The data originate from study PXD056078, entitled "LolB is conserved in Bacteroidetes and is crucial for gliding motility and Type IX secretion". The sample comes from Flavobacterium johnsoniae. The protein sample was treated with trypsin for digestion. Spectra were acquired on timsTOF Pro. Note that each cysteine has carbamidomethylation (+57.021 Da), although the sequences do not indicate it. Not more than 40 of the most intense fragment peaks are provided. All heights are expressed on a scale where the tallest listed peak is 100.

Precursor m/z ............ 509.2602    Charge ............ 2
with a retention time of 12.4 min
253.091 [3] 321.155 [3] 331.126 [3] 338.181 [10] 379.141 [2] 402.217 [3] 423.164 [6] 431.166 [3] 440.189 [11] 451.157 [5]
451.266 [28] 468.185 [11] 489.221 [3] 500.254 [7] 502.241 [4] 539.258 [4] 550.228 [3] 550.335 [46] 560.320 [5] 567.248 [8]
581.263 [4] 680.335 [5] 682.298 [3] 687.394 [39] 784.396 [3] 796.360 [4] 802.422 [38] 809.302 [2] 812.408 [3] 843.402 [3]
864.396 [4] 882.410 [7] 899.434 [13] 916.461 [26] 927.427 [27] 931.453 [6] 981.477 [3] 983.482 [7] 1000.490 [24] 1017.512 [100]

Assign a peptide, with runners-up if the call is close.
TNDHVIYR - secure, 99%

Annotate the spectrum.
338.181 y2
451.266 y3
550.335 y4
687.394 y5
802.422 y6
916.461 y7
331.126 b3
468.185 b4
567.248 b5
680.335 b6
843.402 b7
321.155 y2-NH3
899.434 y7-NH3
451.157 b4-NH3
550.228 b5-NH3
440.189 a4
539.258 a5
500.254 prec-H2O^2
1017.512 prec
253.091 DH internal

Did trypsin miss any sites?
No missed sites.

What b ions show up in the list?
b3, b4, b5, b6 and b7.

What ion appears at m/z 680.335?
Peak m/z 680.335 -> b6: the first 6 residues (TNDHVI), charge 1+.